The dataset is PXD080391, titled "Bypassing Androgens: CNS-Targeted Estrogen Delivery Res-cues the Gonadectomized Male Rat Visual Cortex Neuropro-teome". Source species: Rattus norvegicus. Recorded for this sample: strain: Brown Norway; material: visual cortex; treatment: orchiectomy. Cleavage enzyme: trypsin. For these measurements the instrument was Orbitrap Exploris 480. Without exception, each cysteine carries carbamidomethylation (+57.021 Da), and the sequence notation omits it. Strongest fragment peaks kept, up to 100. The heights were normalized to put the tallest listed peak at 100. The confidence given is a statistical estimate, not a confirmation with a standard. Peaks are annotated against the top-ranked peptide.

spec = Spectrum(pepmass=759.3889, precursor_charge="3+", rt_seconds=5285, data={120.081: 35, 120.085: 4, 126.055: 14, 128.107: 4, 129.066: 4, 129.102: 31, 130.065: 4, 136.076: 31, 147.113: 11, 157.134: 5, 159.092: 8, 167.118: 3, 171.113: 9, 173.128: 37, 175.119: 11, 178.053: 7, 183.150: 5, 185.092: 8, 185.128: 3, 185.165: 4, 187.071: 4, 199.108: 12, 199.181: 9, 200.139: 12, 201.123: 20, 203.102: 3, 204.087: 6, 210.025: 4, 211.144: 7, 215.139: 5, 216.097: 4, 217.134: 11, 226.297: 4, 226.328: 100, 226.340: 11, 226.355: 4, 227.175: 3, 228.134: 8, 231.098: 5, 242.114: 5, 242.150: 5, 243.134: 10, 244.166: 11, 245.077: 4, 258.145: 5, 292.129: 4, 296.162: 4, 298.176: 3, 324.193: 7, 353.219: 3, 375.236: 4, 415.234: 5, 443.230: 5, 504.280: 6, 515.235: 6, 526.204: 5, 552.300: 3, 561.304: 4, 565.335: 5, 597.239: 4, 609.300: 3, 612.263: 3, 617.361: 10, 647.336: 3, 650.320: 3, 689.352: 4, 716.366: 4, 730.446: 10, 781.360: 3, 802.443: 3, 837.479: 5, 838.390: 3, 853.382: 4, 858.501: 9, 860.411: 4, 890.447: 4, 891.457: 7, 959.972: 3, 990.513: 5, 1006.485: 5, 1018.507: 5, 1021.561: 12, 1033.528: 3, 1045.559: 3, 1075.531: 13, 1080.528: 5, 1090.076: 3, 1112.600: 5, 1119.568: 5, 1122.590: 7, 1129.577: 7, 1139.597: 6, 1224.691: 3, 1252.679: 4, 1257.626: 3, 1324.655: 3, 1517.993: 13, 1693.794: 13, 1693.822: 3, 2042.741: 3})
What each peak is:
- 147.113: y1
- 647.336: y5
- 891.457: y7
- 1006.485: y8
- 1119.568: y9
- 1693.822: y15
- 228.134: b2
- 129.102: y1-H2O
- 258.145: y2-NH3
- 838.390: y15-H2O^2
- 959.972: y17-NH3^2
- 324.193: b3-NH3
- 565.335: b5-H2O
- 200.139: a2
- 120.081: immonium F
Candidates, best first:
#1 QVLEIPSGEGFLDMIDKEQK	90%
Formula: C100H162N24O34S
Error: +1.9 ppm
Backbone bonds with an ion: 7 of 19
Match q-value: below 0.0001
Protein match: Phosducin-like protein (Pdcl, Q63737)
Order not fixed by the main ion series: Q1-V2, L3-I5, P6-F11, M14-I15, D16-Q19
Probably mixed in: LLERPLDSQSIYQLIEISR [z=3] - y1 175.119, b2 227.175, y3 375.236, y4 504.280, y5 617.361, y6 730.446, b7 837.479, y7 858.501, y8 1021.561